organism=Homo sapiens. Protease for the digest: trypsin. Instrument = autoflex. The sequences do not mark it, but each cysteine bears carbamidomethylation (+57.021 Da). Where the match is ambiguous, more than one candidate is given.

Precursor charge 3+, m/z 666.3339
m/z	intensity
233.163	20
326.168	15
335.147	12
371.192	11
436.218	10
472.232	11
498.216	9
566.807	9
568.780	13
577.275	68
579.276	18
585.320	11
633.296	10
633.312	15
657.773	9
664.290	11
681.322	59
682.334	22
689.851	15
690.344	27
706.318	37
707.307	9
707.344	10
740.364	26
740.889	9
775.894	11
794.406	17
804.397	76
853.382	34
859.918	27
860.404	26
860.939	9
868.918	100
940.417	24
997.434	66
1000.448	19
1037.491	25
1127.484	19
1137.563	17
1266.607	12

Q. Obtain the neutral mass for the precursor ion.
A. By the relation M = (m/z − 1.00728) × 3, M is 1995.980 Da.

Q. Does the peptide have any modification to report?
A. No, there is none to report.

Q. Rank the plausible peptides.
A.
1. FLEGATIEVDQIHTHMR (almost certain)

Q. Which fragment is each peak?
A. y5 = 681.322, y6 = 794.406, y8 = 1037.491, y9++ = 568.780, y10++ = 633.312, y11++ = 689.851, y12++ = 740.364, y13++ = 775.894, y14++ = 804.397, y15++ = 868.918, y5-NH3 = 664.290, y15-H2O++ = 859.918, y15-NH3++ = 860.404, a2 = 233.163, internal-LEGA = 371.192

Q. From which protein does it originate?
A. Transformation/transcription domain-associated protein (TRRAP, Q9Y4A5), residues 1412 to 1428.

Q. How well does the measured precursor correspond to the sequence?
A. The theoretical m/z is 666.3352, which gives an error of -1.9 ppm.

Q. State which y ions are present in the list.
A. y5, y6, y8, y9, y10, y11, y12, y13, y14 and y15.